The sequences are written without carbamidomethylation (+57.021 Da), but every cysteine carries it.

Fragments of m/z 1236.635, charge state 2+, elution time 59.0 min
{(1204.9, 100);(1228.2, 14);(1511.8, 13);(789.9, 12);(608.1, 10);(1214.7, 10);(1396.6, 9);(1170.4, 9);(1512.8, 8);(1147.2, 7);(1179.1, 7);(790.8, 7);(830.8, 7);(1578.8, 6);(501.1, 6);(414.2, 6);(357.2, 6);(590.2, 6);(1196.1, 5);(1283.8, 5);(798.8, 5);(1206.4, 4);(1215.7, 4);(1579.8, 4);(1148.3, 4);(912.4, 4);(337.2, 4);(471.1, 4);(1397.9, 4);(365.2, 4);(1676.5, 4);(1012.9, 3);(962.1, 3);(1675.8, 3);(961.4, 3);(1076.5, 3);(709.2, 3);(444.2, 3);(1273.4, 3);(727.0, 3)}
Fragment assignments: [(357.2, "y_3 +PIK"), (414.2, "y_4 +G"), (501.1, "y_5 +S"), (961.4, "y_9"), (1076.5, "y_10 +D"), (709.2, "y_13^2 +DLI"), (830.8, "y_15^2 +RS"), (1179.1, "y_21^2"), (471.1, "b_4"), (1283.8, "b_11"), (1396.6, "b_12 +I"), (1511.8, "b_13 +D"), (1170.4, "b_10 or y_21-18^2"), (1512.8, "b_13 M+1")]
Match: DLELLLDRSDLIDQM(ox)NASGPIK (very strong)
Calculated monoisotopic mass: 2471.2578 Da
Backbone bonds with an ion: 10 of 21
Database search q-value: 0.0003
Taxon: Homo sapiens
Residues the ladder does not order: L2-L4, L5-D7, R8-S9, D10-L11, Q14-A17, P20-K22

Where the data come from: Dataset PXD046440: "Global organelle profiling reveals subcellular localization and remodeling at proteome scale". Organisms in this study: Homo sapiens and Human coronavirus OC43. The study maps the subcellular location of human proteins by immuno-capture of organelles and subcellular structures from HEK293 cells carrying CRISPR-introduced endogenous tags, followed by mass spectrometry. It also profiles how protein localization changes after infection with coronavirus OC43. A centrifugation-based nuclear/organelle/cytosol fractionation complements the immunoprecipitations. Sample details: strain: HEK293; material: cells. Digestion was done with trypsin. Mass spectrometer: Orbitrap Fusion Lumos. Fragmentation method: HCD. Fragments were measured at unit resolution, so match them within 0.5 m/z.